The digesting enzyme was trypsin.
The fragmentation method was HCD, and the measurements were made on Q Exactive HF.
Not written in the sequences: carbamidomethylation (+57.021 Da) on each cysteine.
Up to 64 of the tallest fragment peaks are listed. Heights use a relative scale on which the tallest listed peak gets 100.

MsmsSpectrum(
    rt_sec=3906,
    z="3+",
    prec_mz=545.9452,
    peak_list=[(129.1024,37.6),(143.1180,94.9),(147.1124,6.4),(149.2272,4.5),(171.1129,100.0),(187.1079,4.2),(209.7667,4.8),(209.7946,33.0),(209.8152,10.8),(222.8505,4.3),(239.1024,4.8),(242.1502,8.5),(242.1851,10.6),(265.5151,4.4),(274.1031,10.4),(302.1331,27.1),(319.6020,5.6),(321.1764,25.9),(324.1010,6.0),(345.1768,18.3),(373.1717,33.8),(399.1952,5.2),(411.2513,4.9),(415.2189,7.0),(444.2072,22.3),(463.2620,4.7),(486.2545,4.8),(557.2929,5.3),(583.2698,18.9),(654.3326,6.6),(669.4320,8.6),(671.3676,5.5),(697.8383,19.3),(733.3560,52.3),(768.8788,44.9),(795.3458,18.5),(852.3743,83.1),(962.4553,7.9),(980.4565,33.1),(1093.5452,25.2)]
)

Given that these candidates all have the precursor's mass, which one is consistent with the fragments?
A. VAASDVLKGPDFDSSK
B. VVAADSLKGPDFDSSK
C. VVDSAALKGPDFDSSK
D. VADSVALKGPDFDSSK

Choose A, VAASDVLKGPDFDSSK. Matched b and y ions by option: 14 for A, 8 for B, 8 for C and 11 for D.

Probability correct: 0.99
Interpreted peaks:
171.11: b2
143.12: a2
852.37: y8
733.36: y14++
768.88: y15++
129.10: y1-H2O
373.17: int. ASDV
980.46: y9
302.13: int. SDV
321.18: y3
1093.55: y10
444.21: b5
697.84: y13++
583.27: y5
795.35: y7
242.19: int. LK
274.10: int. ASD
242.15: b3
962.46: y9-H2O
415.22: int. SDVL
654.33: y12++
147.11: y1